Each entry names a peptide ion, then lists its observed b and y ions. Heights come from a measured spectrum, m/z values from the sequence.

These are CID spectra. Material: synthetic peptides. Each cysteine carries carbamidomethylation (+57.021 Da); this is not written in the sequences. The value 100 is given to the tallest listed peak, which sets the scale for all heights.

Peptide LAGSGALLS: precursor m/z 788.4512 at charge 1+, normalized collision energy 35
242.150	1	b3
329.182	1	b4
332.218	1	y3
386.203	6	b5
403.255	1	y4
457.241	12	b6
460.277	2	y5
547.309	2	y6
570.325	51	b7
604.330	16	y7
675.367	3	y8
683.409	100	b8

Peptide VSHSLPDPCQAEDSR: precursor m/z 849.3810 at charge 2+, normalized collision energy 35
262.151	6	y2
324.167	3	b3
377.178	1	y3
411.199	6	b4
417.211	1	b8^2+
433.177	1	y7^2+
497.227	1	b9^2+
506.221	24	y4
524.283	29	b5
539.217	1	y9^2+
561.256	1	b10^2+
577.258	1	y5
587.743	2	y10^2+
596.774	1	b11^2+
621.336	2	b6
644.285	2	y11^2+
661.296	1	b12^2+
705.316	1	y6
736.362	24	b7
756.331	17	y13^2+
762.325	1	b14^2+
799.847	4	y14^2+
833.415	1	b8
962.400	63	y8
993.446	1	b9
1077.427	3	y9
1121.504	2	b10
1174.479	100	y10
1192.542	1	b11
1287.563	9	y11
1321.584	2	b12
1374.595	10	y12
1436.611	9	b13
1511.654	1	y13
1523.643	1	b14

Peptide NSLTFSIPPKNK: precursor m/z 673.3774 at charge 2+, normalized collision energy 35
202.082	1	b2
261.156	3	y2
315.166	6	b3
389.251	1	y3
392.240	1	y7^2+
416.214	5	b4
465.774	2	y8^2+
486.303	4	y4
516.298	3	y9^2+
543.303	5	b10^2+
563.282	4	b5
572.840	10	y10^2+
583.356	100	y5
600.325	1	b11^2+
616.356	6	y11^2+
650.314	4	b6
696.440	7	y6
763.398	4	b7
783.472	16	y7
860.451	1	b8
930.541	18	y8
957.504	1	b9
1031.588	20	y9
1085.599	1	b10
1144.672	2	y10
1199.642	3	b11
1231.704	1	y11

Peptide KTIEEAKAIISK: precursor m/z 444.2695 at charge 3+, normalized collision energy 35
147.113	3	y1
172.121	1	b3^2+
230.150	1	b2
234.145	4	y2
266.179	1	y5^2+
301.163	1	b5^2+
330.226	3	y6^2+
336.682	1	b6^2+
343.234	1	b3
347.229	4	y3
365.745	100	y7^2+
400.729	1	b7^2+
430.266	10	y8^2+
436.248	4	b8^2+
460.313	4	y4
472.277	2	b4
492.790	1	b9^2+
494.787	7	y9^2+
531.350	17	y5
549.332	3	b10^2+
551.329	27	y10^2+
592.848	7	b11^2+
601.853	97	y11^2+
659.445	2	y6
672.356	4	b6
730.482	1	y7
800.451	1	b7
859.525	1	y8
871.488	1	b8
984.572	1	b9
988.567	2	y9
1101.651	1	y10

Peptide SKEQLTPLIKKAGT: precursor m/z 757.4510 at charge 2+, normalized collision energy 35
216.134	1	b2
345.177	7	b3
376.219	14	y4
414.271	1	y8^2+
449.256	1	b8^2+
464.795	3	y9^2+
473.235	4	b4
504.314	27	y5
505.798	2	b9^2+
521.337	1	y10^2+
585.366	2	y11^2+
586.320	12	b5
617.398	11	y6
633.893	33	b11^2+
649.888	17	y12^2+
669.411	100	b12^2+
687.367	38	b6
697.922	59	b13^2+
713.935	6	y13^2+
730.482	3	y7
784.420	1	b7
827.535	84	y8
897.504	10	b8
928.583	43	y9
1010.588	37	b9
1041.667	13	y10
1138.683	20	b10
1169.725	10	y11
1266.778	4	b11
1298.768	5	y12

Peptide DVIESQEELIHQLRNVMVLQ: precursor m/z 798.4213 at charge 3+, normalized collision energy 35
260.160	4	y2
328.187	1	b3
359.229	1	y3
430.245	1	y7^2+
457.229	1	b4
490.269	1	y4
544.261	1	b5
589.338	1	y5
619.345	2	y10^2+
647.320	1	b11^2+
672.320	1	b6
675.887	1	y11^2+
703.381	1	y6
711.349	1	b12^2+
732.429	2	y12^2+
801.362	1	b7
845.942	1	b14^2+
859.482	1	y7
861.472	1	y14^2+
902.963	1	b15^2+
925.501	2	y15^2+
930.405	1	b8
952.497	7	b16^2+
969.017	4	y16^2+
972.566	1	y8
1018.018	18	b17^2+
1033.539	9	y17^2+
1043.489	1	b9
1067.552	81	b18^2+
1090.081	7	y18^2+
1100.625	1	y9
1124.094	100	b19^2+
1139.615	1	y19^2+
1156.573	1	b10
1237.683	1	y10
1293.632	1	b11
1350.767	1	y11
1421.691	1	b12
1463.852	1	y12
1534.775	1	b13
1690.876	1	b14

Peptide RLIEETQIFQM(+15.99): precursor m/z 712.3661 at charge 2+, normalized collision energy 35
270.192	1	b2
294.112	14	y2
321.184	1	b5^2+
371.708	1	b6^2+
383.277	8	b3
435.738	1	b7^2+
441.180	54	y3
492.280	3	b8^2+
512.319	6	b4
554.264	15	y4
565.814	7	b9^2+
629.843	10	b10^2+
641.362	12	b5
682.323	7	y5
742.409	10	b6
783.371	8	y6
870.468	24	b7
912.413	3	y7
983.552	100	b8
1041.456	6	y8
1130.620	46	b9
1154.540	1	y9
1258.679	26	b10

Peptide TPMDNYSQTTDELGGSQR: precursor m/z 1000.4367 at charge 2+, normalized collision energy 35
303.178	2	y2
330.148	2	b3
390.210	5	y3
445.175	14	b4
447.231	12	y4
504.252	62	y5
532.254	2	y10^2+
559.218	10	b5
596.284	1	y11^2+
617.337	36	y6
721.331	2	y13^2+
722.281	18	b6
746.379	49	y7
778.353	1	y14^2+
809.313	6	b7
835.866	2	y15^2+
861.406	37	y8
901.386	12	y16^2+
937.372	16	b8
949.913	29	y17^2+
962.454	49	y9
1038.420	6	b9
1063.501	79	y10
1139.467	5	b10
1191.560	26	y11
1254.494	25	b11
1278.592	100	y12
1383.537	10	b12
1441.655	27	y13
1496.621	13	b13
1553.642	4	b14
1555.698	21	y14
1610.664	2	b15
1670.725	16	y15
1697.696	2	b16
1801.766	6	y16
1825.755	2	b17

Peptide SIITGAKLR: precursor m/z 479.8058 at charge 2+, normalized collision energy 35
175.119	3	y1
201.123	18	b2
244.171	1	y4^2+
272.682	1	y5^2+
288.203	4	y2
314.207	8	b3
323.206	20	y6^2+
336.208	1	b7^2+
379.748	100	y7^2+
392.750	1	b8^2+
415.255	8	b4
416.298	6	y3
436.290	5	y8^2+
472.277	1	b5
487.335	5	y4
543.314	2	b6
544.357	35	y5
645.404	55	y6
671.409	1	b7
758.488	38	y7
784.493	3	b8
871.572	1	y8

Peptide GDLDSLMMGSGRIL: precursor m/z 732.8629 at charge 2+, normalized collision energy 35
245.186	6	y2
286.140	1	b3
367.205	1	y7^2+
401.167	9	b4
401.287	9	y3
458.309	16	y4
488.199	3	b5
489.267	6	y9^2+
545.341	16	y5
590.297	1	y11^2+
601.283	29	b6
602.362	64	y6
610.774	100	b12^2+
646.839	3	y12^2+
667.316	77	b13^2+
704.352	4	y13^2+
732.323	1	b7
733.403	1	y7
863.364	26	b8
864.443	40	y8
920.385	7	b9
977.527	6	y9
1007.417	9	b10
1064.439	9	b11
1064.559	9	y10
1179.586	3	y11
1220.540	31	b12
1292.670	1	y12
1333.624	2	b13

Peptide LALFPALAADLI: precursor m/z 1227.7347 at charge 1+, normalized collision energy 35
445.281	1	b4
502.287	1	y5
542.334	2	b5
613.371	10	b6
615.371	2	y6
686.408	4	y7
726.455	11	b7
783.461	25	y8
797.492	17	b8
868.529	14	b9
930.529	11	y9
983.556	46	b10
1043.614	4	y10
1096.640	100	b11
1114.651	44	y11

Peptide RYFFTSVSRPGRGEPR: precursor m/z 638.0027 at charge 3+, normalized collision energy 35
201.111	1	y3^2+
234.124	1	b3^2+
272.172	58	y2
320.172	1	b2
336.183	1	y6^2+
358.182	1	b5^2+
384.709	2	y7^2+
401.214	1	y3
451.232	2	b7^2+
458.236	6	y4
467.240	1	b3
494.748	1	b8^2+
506.276	3	y9^2+
555.810	1	y10^2+
572.799	14	b9^2+
599.326	3	y11^2+
614.309	3	b4
614.337	3	y5
621.325	9	b10^2+
649.836	5	b11^2+
649.850	5	y12^2+
671.358	1	y6
715.356	3	b5
723.384	2	y13^2+
727.886	8	b12^2+
756.397	57	b13^2+
768.411	10	y7
796.918	2	y14^2+
802.388	4	b6
820.918	100	b14^2+
869.445	19	b15^2+
878.450	46	y15^2+
901.457	5	b7
988.489	3	b8
1011.544	1	y9
1110.613	1	y10
1144.590	2	b9
1298.664	3	b11
1298.692	3	y12

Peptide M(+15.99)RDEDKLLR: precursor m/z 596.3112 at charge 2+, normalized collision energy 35
175.119	6	y1
265.195	1	y4^2+
288.203	1	y2
304.144	3	b2
332.124	1	b5^2+
401.287	4	y3
419.171	6	b3
444.743	1	y7^2+
509.255	3	b8^2+
522.793	6	y8^2+
529.382	100	y4
548.213	15	b4
644.409	9	y5
663.240	66	b5
773.452	10	y6
791.335	2	b6
888.479	10	y7
904.419	2	b7
1017.503	12	b8
1044.580	2	y8